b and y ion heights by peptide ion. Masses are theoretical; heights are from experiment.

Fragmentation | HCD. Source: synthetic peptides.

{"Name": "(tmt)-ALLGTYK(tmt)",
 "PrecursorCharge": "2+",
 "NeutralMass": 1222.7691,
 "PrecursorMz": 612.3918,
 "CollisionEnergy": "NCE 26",
 "data": [[301.207, 49, "b1"], [376.276, 28, "y1"], [414.291, 64, "b2"], [527.375, 82, "b3"], [539.339, 21, "y2"], [584.397, 16, "b4"], [640.387, 17, "y3"], [685.445, 18, "b5"], [697.408, 100, "y4"], [810.492, 62, "y5"], [848.508, 13, "b6"], [923.576, 53, "y6"]]}

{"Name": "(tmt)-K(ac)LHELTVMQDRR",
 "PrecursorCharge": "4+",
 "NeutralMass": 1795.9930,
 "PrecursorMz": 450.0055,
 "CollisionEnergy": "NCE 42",
 "data": [[166.114, 21, "y2++"], [175.119, 46, "y1"], [200.642, 5, "b1++"], [325.713, 33, "b3++"], [331.220, 14, "y2"], [353.177, 7, "y5++"], [390.234, 36, "b4++"], [400.276, 100, "b1"], [402.711, 7, "y6++"], [446.776, 10, "b5++"], [453.235, 13, "y7++"], [509.777, 8, "y8++"], [513.360, 43, "b2"], [574.306, 12, "y4"], [650.419, 6, "b3"]]}

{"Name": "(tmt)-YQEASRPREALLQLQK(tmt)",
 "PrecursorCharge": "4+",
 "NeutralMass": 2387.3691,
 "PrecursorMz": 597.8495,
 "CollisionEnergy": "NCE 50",
 "data": [[376.276, 100, "y1"], [393.234, 39, "b1"], [406.558, 12, "b8+++"], [449.572, 12, "b9+++"], [473.251, 7, "b10+++"], [482.756, 11, "b6++"], [486.326, 9, "y6++"], [504.334, 58, "y2"], [510.946, 6, "b11+++"], [521.292, 40, "b2"], [531.282, 3, "b7++"], [591.327, 2, "b13+++"], [609.333, 9, "b8++"], [617.418, 27, "y3"], [650.335, 44, "b3"], [673.854, 14, "b9++"], [709.373, 10, "b10++"], [721.372, 18, "b4"], [765.915, 7, "b11++"], [822.457, 7, "b12++"], [964.505, 5, "b6"], [1061.558, 4, "b7"]]}

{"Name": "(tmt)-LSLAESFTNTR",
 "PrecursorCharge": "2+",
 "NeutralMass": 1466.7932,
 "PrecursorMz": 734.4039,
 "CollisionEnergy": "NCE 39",
 "data": [[175.119, 86, "y1"], [276.167, 25, "y2"], [343.254, 100, "b1"], [390.210, 15, "y3"], [430.286, 91, "b2"], [491.257, 14, "y4"], [543.370, 57, "b3"], [614.407, 60, "b4"], [638.326, 11, "y5"], [725.358, 63, "y6"], [743.450, 69, "b5"], [830.482, 49, "b6"], [854.400, 15, "y7"], [925.437, 29, "y8"], [977.551, 11, "b7"], [1038.521, 18, "y9"], [1078.598, 8, "b8"], [1125.553, 47, "y10"], [1192.641, 5, "b9"], [1293.689, 9, "b10"]]}

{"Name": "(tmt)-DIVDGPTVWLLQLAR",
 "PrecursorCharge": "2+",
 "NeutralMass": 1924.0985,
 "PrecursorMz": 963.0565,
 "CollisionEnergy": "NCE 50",
 "data": [[175.119, 19, "y1"], [246.156, 4, "y2"], [345.197, 100, "b1"], [359.240, 2, "y3"], [458.281, 23, "b2"], [487.299, 2, "y4"], [557.350, 14, "b3"], [600.383, 3, "y5"], [672.377, 29, "b4"], [713.467, 1, "y6"], [729.398, 16, "b5"], [826.451, 2, "b6"], [927.498, 6, "b7"], [1026.567, 2, "b8"], [1253.736, 2, "y11"]]}

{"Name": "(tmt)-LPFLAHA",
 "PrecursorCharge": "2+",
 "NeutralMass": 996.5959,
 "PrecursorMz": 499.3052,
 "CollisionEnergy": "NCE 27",
 "data": [[227.114, 67, "y2"], [298.151, 15, "y3"], [343.254, 20, "b1"], [411.235, 2, "y4"], [454.781, 50, "b6++"], [587.375, 13, "b3"], [655.356, 7, "y6"], [700.460, 29, "b4"], [771.497, 100, "b5"]]}

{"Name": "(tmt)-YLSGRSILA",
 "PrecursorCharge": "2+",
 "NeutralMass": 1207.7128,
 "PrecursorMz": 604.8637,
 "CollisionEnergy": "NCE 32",
 "data": [[203.139, 36, "y2"], [393.234, 46, "b1"], [403.740, 51, "b5++"], [447.256, 30, "b6++"], [503.798, 44, "b7++"], [506.318, 27, "b2"], [560.340, 100, "b8++"], [593.350, 16, "b3"], [616.378, 9, "y6"], [650.371, 9, "b4"], [703.410, 28, "y7"], [816.494, 42, "y8"], [1006.588, 4, "b7"]]}

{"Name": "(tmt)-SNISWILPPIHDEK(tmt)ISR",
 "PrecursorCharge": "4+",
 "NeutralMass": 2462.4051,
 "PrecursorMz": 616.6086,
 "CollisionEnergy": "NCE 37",
 "data": [[175.119, 23, "y1"], [262.151, 3, "y2"], [317.202, 6, "b1"], [366.750, 3, "y4++"], [371.879, 9, "y7+++"], [375.235, 2, "y3"], [431.245, 37, "b2"], [441.924, 7, "y9+++"], [474.275, 15, "y10+++"], [488.785, 9, "y6++"], [544.329, 42, "b3"], [557.314, 32, "y7++"], [613.856, 14, "y8++"], [631.361, 95, "b4"], [662.383, 78, "y9++"], [710.909, 100, "y10++"], [732.493, 5, "y4"], [744.432, 1, "b11++"], [767.451, 8, "y11++"], [817.441, 67, "b5"], [861.536, 16, "y5"], [930.525, 25, "b6"], [960.549, 3, "y14++"], [976.562, 11, "y6"], [1043.609, 3, "b7"], [1113.621, 17, "y7"], [1226.705, 7, "y8"], [1323.758, 17, "y9"], [1420.811, 4, "y10"]]}

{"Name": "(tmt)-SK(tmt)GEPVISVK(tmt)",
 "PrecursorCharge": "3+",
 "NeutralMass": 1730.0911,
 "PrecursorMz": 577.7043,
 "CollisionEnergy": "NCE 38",
 "data": [[317.202, 4, "b1"], [337.734, 4, "b2++"], [366.244, 8, "b3++"], [376.276, 38, "y1"], [430.766, 100, "b4++"], [436.294, 3, "y6++"], [475.344, 19, "y2"], [479.292, 47, "b5++"], [528.826, 76, "b6++"], [529.326, 31, "y8++"], [562.376, 63, "y3"], [585.368, 32, "b7++"], [628.884, 19, "b8++"], [675.460, 40, "y4"], [678.419, 5, "b9++"], [707.955, 5, "y9++"], [731.482, 2, "b3"], [774.529, 6, "y5"], [860.524, 12, "b4"], [871.581, 24, "y6"], [1000.624, 2, "y7"], [1056.645, 5, "b6"], [1057.646, 3, "y8"], [1169.729, 2, "b7"]]}

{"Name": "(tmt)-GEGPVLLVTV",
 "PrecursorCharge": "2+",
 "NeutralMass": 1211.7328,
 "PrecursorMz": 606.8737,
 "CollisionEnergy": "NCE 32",
 "data": [[118.086, 2, "y1"], [219.134, 34, "y2"], [318.202, 3, "y3"], [416.234, 2, "b2"], [473.256, 4, "b3"], [669.377, 60, "b5"], [782.461, 100, "b6"], [895.545, 56, "b7"], [994.613, 18, "b8"]]}

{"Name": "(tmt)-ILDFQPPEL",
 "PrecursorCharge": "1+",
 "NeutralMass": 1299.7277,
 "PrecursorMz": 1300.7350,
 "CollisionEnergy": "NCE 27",
 "data": [[343.254, 4, "b1"], [358.197, 2, "y3"], [455.250, 27, "y4"], [456.338, 5, "b2"], [571.365, 21, "b3"], [718.434, 15, "b4"], [846.492, 100, "b5"], [943.545, 8, "b6"], [1169.640, 5, "b8"]]}

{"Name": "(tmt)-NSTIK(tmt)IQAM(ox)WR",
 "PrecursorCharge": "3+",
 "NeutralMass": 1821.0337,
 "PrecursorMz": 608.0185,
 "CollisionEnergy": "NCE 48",
 "data": [[175.119, 100, "y1"], [344.213, 41, "b1"], [361.198, 35, "y2"], [431.245, 32, "b2"], [501.821, 89, "b5++"], [532.293, 68, "b3"], [558.363, 36, "b6++"], [622.392, 32, "b7++"], [645.377, 39, "b4"], [657.911, 8, "b8++"]]}

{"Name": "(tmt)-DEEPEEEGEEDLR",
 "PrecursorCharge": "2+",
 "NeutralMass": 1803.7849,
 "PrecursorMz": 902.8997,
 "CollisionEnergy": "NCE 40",
 "data": [[175.119, 28, "y1"], [288.203, 100, "y2"], [345.197, 25, "b1"], [403.230, 6, "y3"], [474.240, 22, "b2"], [532.273, 4, "y4"], [603.282, 27, "b3"], [700.335, 3, "b4"], [718.337, 8, "y6"], [829.378, 9, "b5"], [847.379, 5, "y7"], [958.420, 6, "b6"], [976.422, 3, "y8"], [1087.463, 3, "b7"], [1144.484, 2, "b8"], [1202.517, 8, "y10"], [1273.527, 1, "b9"], [1331.560, 2, "y11"], [1460.602, 2, "y12"], [1517.596, 2, "b11"]]}